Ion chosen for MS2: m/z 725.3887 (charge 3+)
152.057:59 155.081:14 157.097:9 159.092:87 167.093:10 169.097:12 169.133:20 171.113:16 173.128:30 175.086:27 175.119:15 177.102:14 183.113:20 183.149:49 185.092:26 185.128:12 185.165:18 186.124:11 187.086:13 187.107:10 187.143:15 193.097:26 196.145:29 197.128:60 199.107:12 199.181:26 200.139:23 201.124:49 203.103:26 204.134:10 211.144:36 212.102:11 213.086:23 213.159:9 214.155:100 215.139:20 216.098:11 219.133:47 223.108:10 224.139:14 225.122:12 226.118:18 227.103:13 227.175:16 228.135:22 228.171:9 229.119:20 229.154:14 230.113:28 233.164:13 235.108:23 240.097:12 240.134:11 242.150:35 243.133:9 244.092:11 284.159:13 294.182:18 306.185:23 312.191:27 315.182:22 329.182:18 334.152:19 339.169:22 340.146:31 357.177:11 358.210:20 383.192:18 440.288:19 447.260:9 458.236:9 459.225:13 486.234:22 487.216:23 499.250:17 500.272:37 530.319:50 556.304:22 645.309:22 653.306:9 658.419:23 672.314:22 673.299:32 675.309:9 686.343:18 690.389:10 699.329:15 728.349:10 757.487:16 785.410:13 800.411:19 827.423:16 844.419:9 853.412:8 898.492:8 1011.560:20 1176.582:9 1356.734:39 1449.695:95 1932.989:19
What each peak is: 219.133 is y2, 530.319 is y5, 658.419 is y6, 757.487 is y7, 1356.734 is y13, 1932.989 is y17, 242.150 is b2, 357.177 is b3, 458.236 is b7 2+, 645.309 is b11 2+, 201.124 is y2-H2O, 224.139 is b2-H2O, 225.122 is b2-NH3, 339.169 is b3-H2O, 340.146 is b3-NH3, 486.234 is b4-H2O, 487.216 is b4-NH3, 672.314 is b5-H2O, 673.299 is b5-NH3, 800.411 is b6-H2O, 214.155 is a2, 329.182 is a3, 294.182 is int(PLT-H2O), 312.191 is int(PLT), 440.288 is int(KPLT), 159.092 is immonium W
First choice: QIDFWKPDSATQVKPLTTV (prob. 99%)
Modifications: none; Elemental formula: C100H156N24O30; Theoretical neutral mass: 2173.1419 Da; Precursor mass error: +1.1 ppm; Explained intensity: 36%; Protein match: Carboxypeptidase B (Cpb1, B2RS76); Position in protein: 47-65; Precursor neutral mass: 2173.144 Da; Peptide ends: one end was not made by the enzyme; Order not shown by the fragments: Q1-I2, F4-K6, D8-T11, P15-T17, T18-V19

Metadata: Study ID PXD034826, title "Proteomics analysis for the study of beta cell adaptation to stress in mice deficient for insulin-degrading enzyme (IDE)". This sample is of Mus musculus origin. Sample details: strain: NOD; material: pancreatic islets. Proteolysis was carried out with trypsin. What were the spectra measured on? timsTOF. Processing: isotope clusters collapsed and converted to charge 1; other peaks left as measured.